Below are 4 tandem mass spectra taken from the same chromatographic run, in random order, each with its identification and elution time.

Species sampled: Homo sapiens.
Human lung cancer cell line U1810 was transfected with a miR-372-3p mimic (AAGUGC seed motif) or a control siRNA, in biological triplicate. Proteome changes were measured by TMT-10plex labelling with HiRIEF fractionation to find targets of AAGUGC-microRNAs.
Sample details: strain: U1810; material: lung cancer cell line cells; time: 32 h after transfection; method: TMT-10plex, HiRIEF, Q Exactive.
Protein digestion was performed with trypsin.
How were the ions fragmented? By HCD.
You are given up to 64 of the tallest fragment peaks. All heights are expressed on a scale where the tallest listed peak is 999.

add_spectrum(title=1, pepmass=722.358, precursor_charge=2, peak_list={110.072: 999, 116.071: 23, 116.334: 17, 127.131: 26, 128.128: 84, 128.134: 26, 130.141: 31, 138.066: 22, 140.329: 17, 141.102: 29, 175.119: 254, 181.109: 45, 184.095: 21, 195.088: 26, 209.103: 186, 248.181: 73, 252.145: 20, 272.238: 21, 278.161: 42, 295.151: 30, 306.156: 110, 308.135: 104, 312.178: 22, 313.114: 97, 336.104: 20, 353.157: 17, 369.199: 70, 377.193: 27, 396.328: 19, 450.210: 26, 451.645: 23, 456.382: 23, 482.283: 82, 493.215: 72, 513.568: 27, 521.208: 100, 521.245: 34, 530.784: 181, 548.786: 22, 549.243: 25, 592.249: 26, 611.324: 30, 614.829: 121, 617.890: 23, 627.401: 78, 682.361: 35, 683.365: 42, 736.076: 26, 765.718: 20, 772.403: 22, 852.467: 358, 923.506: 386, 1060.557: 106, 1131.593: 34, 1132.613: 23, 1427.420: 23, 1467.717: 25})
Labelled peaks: 110.07 = immonium H, 175.12 = y1, 181.11 = internal AH-CO, 195.09 = internal GH, 209.10 = internal AH, 295.15 = y2-NH3, 306.16 = internal PAH, 312.18 = y2, 313.11 = b3, 369.20 = y3, 377.19 = internal PAHA, 482.28 = y4, 493.22 = a5, 521.21 = b5, 530.78 = y10^2+, 592.25 = b6, 611.32 = y5, 614.83 = y12^2+, 682.36 = y6, 852.47 = y8, 923.51 = y9, 1060.56 = y10, 1131.59 = y11
Top hit: (carb)-GDPAHAGLAELGHR (almost certain)
Eluted at 22.8 min

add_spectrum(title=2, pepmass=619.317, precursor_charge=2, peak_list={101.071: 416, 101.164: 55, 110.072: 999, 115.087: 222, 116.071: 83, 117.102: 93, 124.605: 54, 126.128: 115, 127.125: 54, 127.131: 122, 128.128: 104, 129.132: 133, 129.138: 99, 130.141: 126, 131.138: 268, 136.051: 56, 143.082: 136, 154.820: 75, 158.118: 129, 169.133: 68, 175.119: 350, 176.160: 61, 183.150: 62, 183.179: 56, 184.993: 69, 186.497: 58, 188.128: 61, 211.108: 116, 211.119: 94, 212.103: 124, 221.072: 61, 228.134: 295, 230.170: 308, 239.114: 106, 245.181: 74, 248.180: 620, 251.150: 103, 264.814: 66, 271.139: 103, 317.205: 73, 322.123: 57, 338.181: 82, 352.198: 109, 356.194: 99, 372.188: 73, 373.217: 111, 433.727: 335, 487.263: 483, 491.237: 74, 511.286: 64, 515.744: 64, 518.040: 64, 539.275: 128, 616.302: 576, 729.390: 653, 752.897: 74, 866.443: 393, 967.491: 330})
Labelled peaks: 101.07 = immonium Q, 110.07 = immonium H, 115.09 = a1, 143.08 = b1, 175.12 = y1, 211.12 = internal TH-CO, 212.10 = internal NP, 239.11 = internal TH, 251.15 = internal HL, 271.14 = b2, 352.20 = internal THL, 356.19 = y3-NH3, 372.19 = b3, 373.22 = y3, 433.73 = y7^2+, 487.26 = y4, 491.24 = b4-H2O, 539.28 = y9-H2O^2+, 616.30 = y5, 729.39 = y6, 866.44 = y7, 967.49 = y8
Top hit: (carb)-VQTHLENPTR (almost certain)
Eluted at 18.4 min

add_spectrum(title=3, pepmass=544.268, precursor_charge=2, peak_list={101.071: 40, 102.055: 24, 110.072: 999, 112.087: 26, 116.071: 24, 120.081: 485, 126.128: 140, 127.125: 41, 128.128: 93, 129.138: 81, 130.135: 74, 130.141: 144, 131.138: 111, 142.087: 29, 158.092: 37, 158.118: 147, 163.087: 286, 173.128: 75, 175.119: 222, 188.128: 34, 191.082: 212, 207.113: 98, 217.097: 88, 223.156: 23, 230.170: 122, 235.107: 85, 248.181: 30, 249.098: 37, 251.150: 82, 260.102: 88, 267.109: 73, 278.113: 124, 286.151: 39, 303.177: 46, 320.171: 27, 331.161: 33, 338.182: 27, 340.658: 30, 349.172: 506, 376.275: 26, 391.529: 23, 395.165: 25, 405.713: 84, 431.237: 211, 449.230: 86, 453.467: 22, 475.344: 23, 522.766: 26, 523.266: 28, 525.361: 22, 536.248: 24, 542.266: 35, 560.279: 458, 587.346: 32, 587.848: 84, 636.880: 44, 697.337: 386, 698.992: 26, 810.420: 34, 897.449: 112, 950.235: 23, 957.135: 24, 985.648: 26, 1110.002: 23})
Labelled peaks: 101.07 = immonium Q, 102.06 = immonium E, 110.07 = immonium H, 112.09 = immonium R-NH3, 120.08 = immonium F, 158.09 = y1-NH3, 163.09 = a1, 175.12 = y1, 191.08 = b1, 223.16 = internal LH-CO, 249.10 = internal HE-H2O, 251.15 = internal LH, 260.10 = b2-H2O, 267.11 = internal HE, 278.11 = b2, 286.15 = y2-NH3, 303.18 = y2, 320.17 = internal SLH-H2O, 338.18 = internal SLH, 340.66 = y5-NH3^2+, 349.17 = y5^2+, 395.17 = internal HEQ, 405.71 = y6^2+, 431.24 = y3, 449.23 = y7^2+, 542.27 = y4-H2O, 560.28 = y4, 697.34 = y5, 810.42 = y6, 897.45 = y7
Top hit: (carb)-FSLHEQQR (almost certain)
Eluted at 18.3 min

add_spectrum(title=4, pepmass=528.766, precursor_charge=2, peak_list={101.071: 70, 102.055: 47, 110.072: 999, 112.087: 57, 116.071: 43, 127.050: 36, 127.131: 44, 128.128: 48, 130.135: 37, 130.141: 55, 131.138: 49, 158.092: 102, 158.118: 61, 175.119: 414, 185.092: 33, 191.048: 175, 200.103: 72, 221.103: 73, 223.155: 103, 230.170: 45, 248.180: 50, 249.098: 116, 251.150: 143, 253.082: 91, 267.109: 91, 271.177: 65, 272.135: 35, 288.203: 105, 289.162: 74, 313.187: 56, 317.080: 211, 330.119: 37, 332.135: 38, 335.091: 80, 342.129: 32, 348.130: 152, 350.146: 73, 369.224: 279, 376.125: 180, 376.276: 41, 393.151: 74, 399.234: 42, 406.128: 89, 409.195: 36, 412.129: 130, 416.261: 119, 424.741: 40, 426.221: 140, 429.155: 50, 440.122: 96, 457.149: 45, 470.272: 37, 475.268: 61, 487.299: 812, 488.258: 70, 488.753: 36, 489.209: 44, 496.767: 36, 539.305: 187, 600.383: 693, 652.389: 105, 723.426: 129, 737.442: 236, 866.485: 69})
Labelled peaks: 101.07 = immonium Q, 102.06 = immonium E, 110.07 = immonium H, 112.09 = immonium R-NH3, 158.09 = y1-NH3, 175.12 = y1, 191.05 = b1, 200.10 = internal AQ, 223.16 = internal HL-CO, 249.10 = internal EH-H2O, 251.15 = internal HL, 267.11 = internal EH, 271.18 = y2-NH3, 288.20 = y2, 313.19 = internal LAQ, 369.22 = y6^2+, 393.15 = b3-CH4SO, 399.23 = y3-NH3, 416.26 = y3, 424.74 = y7-H2O^2+, 429.16 = a3, 457.15 = b3, 470.27 = y4-NH3, 487.30 = y4, 496.77 = precursor-CH4SO^2+, 600.38 = y5, 737.44 = y6, 866.49 = y7
Top hit: (carb)-M(ox)EHLAQLR (almost certain)
Eluted at 17.6 min